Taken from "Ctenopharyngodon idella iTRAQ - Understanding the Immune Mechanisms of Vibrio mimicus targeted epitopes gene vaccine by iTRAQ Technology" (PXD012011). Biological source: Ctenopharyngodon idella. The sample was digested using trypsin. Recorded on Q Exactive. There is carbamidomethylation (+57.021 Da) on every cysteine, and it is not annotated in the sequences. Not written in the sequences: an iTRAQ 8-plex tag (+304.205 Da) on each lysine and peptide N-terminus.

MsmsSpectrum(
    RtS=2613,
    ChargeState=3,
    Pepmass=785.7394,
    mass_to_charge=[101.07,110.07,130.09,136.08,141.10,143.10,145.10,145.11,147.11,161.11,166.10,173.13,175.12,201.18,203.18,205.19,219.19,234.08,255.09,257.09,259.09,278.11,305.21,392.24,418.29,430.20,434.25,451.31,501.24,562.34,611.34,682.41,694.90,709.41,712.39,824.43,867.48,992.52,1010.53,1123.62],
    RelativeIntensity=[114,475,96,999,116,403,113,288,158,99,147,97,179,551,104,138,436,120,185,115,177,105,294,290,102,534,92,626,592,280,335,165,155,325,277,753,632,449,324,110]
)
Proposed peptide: SLGFDVSIYNDQTCK
How sure: 99%
Could also be: none close
Modified residues: only the fixed ones
Calculated mass: 2354.2038 Da
Precursor mass error: -3.1 ppm
Explained intensity: 46%
Bonds covered: 9 of 14
Measured neutral mass: 2354.196 Da
Stretches of unproven order: L2-G3, V6-S7, Y9-Q12
Ions assigned:
451.31 y1 +K
611.34 y2 +C
712.39 y3 +T
392.24 b1 +S
562.34 b3 +LG
709.41 b4 +F
824.43 b5 +D
1010.53 b7 +VS
1123.62 b8 +I
992.52 b7-18
278.11 internal YN
101.07 imm(Q)
136.08 imm(Y)
305.21 whole tag